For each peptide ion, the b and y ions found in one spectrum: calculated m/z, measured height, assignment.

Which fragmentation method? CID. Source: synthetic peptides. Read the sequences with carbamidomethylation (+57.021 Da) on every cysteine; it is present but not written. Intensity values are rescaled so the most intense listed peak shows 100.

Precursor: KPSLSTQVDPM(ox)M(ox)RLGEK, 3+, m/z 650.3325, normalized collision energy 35
213.639 1 b4²⁺
226.155 2 b2
257.155 1 b5²⁺
276.155 1 y2
313.187 1 b3
333.177 1 y3
375.202 1 y6²⁺
421.243 1 b8²⁺
426.271 1 b4
446.261 1 y4
448.720 1 y7²⁺
478.756 1 b9²⁺
497.246 100 y8²⁺
513.303 1 b5
527.282 1 b10²⁺
554.760 2 y9²⁺
602.362 3 y5
604.294 2 y10²⁺
614.351 5 b6
668.323 1 y11²⁺
674.318 1 b12²⁺
718.847 1 y12²⁺
742.409 3 b7
749.397 2 y6
752.368 1 b13²⁺
762.363 5 y13²⁺
808.910 2 b14²⁺
818.905 4 y14²⁺
837.421 2 b15²⁺
841.478 2 b8
862.421 11 y15²⁺
896.433 1 y7
901.942 8 b16²⁺
910.948 41 y16²⁺
956.505 46 b9
993.486 6 y8
1053.557 1 b10
1108.513 1 y9
1207.581 1 y10
1347.628 1 b12
1523.719 1 y13
1636.803 1 y14

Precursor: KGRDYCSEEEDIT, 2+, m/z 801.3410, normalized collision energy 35
233.150 1 y2
342.225 1 b3
348.177 1 y3
390.677 1 b6²⁺
434.193 1 b7²⁺
457.252 7 b4
477.219 1 y4
498.714 1 b8²⁺
563.235 5 b9²⁺
606.262 1 y5
620.315 4 b5
627.756 11 b10²⁺
685.270 88 b11²⁺
708.783 1 y11²⁺
735.304 1 y6
737.294 1 y12²⁺
741.812 100 b12²⁺
780.346 2 b6
822.336 1 y7
867.378 2 b7
982.367 1 y8
996.420 7 b8
1125.463 5 b9
1145.430 2 y9
1254.505 2 b10
1260.457 1 y10
1369.532 3 b11
1416.558 1 y11
1473.580 4 y12
1482.617 1 b12

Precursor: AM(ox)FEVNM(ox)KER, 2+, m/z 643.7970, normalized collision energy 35
219.080 5 b2
304.162 8 y2
347.171 1 y5²⁺
366.148 3 b3
396.705 2 y6²⁺
432.257 6 y3
461.227 3 y7²⁺
495.191 7 b4
534.761 29 y8²⁺
579.292 100 y4
594.259 14 b5
608.278 15 y9²⁺
693.335 21 y5
708.302 1 b6
792.403 19 y6
855.338 3 b7
921.446 13 y7
983.432 3 b8
1068.514 22 y8
1112.475 7 b9
1215.550 1 y9

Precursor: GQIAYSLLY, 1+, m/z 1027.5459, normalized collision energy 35
295.165 1 y2
299.171 1 b3
370.208 1 b4
408.249 1 y3
495.281 1 y4
533.272 5 b5
620.304 5 b6
658.345 3 y5
729.382 2 y6
733.388 35 b7
842.466 2 y7
846.472 100 b8
970.524 1 y8

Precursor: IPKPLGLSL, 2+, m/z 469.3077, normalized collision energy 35
211.144 3 b2
219.134 13 y2
275.192 1 b5²⁺
303.702 1 b6²⁺
332.218 1 y3
339.239 4 b3
360.244 2 b7²⁺
389.239 1 y4
403.760 11 b8²⁺
412.766 100 y8²⁺
436.292 1 b4
502.324 1 y5
549.376 2 b5
599.376 7 y6
606.397 2 b6
719.481 20 b7
727.471 12 y7
806.513 6 b8
824.524 21 y8

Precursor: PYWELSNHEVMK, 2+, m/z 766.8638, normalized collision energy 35
261.123 18 b2
278.153 16 y2
377.222 16 y3
379.187 10 y6²⁺
447.203 21 b3
479.245 11 y8²⁺
506.264 24 y4
514.235 5 b8²⁺
576.245 52 b4
578.757 14 b9²⁺
628.291 46 b10²⁺
636.806 63 y10²⁺
643.323 21 y5
689.329 37 b5
693.811 8 b11²⁺
718.337 47 y11²⁺
757.366 70 y6
776.361 6 b6
844.398 100 y7
890.404 5 b7
957.482 75 y8
1027.463 20 b8
1086.525 48 y9
1156.506 26 b9
1255.574 59 b10
1272.604 61 y10
1386.615 29 b11
1435.667 2 y11

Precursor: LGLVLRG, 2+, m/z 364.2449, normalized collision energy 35
171.113 34 b2
222.650 1 y4²⁺
232.140 10 y2
279.192 38 y5²⁺
284.197 54 b3
307.703 1 y6²⁺
326.729 25 b6²⁺
345.224 93 y3
383.265 35 b4
444.293 100 y4
496.349 5 b5
557.377 73 y5
614.398 46 y6

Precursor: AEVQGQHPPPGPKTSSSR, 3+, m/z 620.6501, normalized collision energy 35
175.095 1 y3²⁺
175.119 1 y1
201.087 6 b2
262.151 1 y2
269.135 1 y5²⁺
300.155 2 b3
333.182 1 y6²⁺
349.183 1 y3
381.709 2 y7²⁺
410.220 1 y8²⁺
424.206 1 b8²⁺
428.214 2 b4
436.215 1 y4
458.746 8 y9²⁺
485.235 2 b5
507.272 17 y10²⁺
521.259 8 b10²⁺
537.263 5 y5
555.799 100 y11²⁺
598.296 7 b12²⁺
613.294 4 b6
624.328 1 y12²⁺
662.344 1 b13²⁺
665.358 1 y6
688.357 3 y13²⁺
712.868 1 b14²⁺
716.868 43 y14²⁺
750.353 22 b7
756.384 1 b15²⁺
762.410 4 y7
780.898 16 y15²⁺
819.432 2 y8
830.432 30 y16²⁺
843.416 1 b17²⁺
847.406 2 b8
894.953 1 y17²⁺
916.485 10 y9
944.458 1 b9
1013.537 2 y10
1041.511 1 b10
1098.533 1 b11
1110.590 6 y11
1375.708 1 y13

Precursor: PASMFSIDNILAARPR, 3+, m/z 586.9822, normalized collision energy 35
169.097 1 b2
175.119 1 y1
250.159 1 y4²⁺
256.129 2 b3
272.172 1 y2
285.677 1 y5²⁺
342.219 1 y6²⁺
387.170 1 b4
398.761 1 y7²⁺
428.273 1 y3
455.783 5 y8²⁺
499.310 1 y4
513.296 2 y9²⁺
534.238 2 b5
569.838 11 y10²⁺
570.347 11 y5
613.354 8 y11²⁺
621.270 1 b6
683.431 1 y6
686.888 19 y12²⁺
734.354 1 b7
744.387 1 b14²⁺
752.409 100 y13²⁺
792.914 1 b15²⁺
795.925 41 y14²⁺
796.515 41 y7
831.443 12 y15²⁺
849.381 1 b8
910.558 1 y8
963.424 1 b9
1025.585 1 y9
1076.508 1 b10
1138.669 1 y10
1225.701 1 y11

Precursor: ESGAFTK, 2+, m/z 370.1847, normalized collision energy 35
147.113 9 y1
217.082 1 b2
248.160 56 y2
262.147 3 y5²⁺
274.103 1 b3
305.663 1 y6²⁺
345.140 1 b4
395.229 100 y3
466.266 4 y4
492.209 1 b5
523.287 14 y5
593.257 1 b6
610.320 1 y6

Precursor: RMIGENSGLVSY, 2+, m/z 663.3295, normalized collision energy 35
269.113 56 y2
288.149 2 b2
351.174 1 b6²⁺
368.182 11 y3
401.233 5 b3
423.200 1 b8²⁺
458.254 1 b4
479.742 16 b9²⁺
481.266 1 y4
529.277 46 b10²⁺
538.287 3 y5
572.793 98 b11²⁺
587.297 7 b5
625.319 4 y6
701.340 5 b6
739.362 4 y7
788.372 5 b7
845.393 7 b8
868.405 1 y8
925.426 3 y9
958.477 50 b9
1038.510 2 y10
1057.546 100 b10
1144.578 7 b11
1169.551 1 y11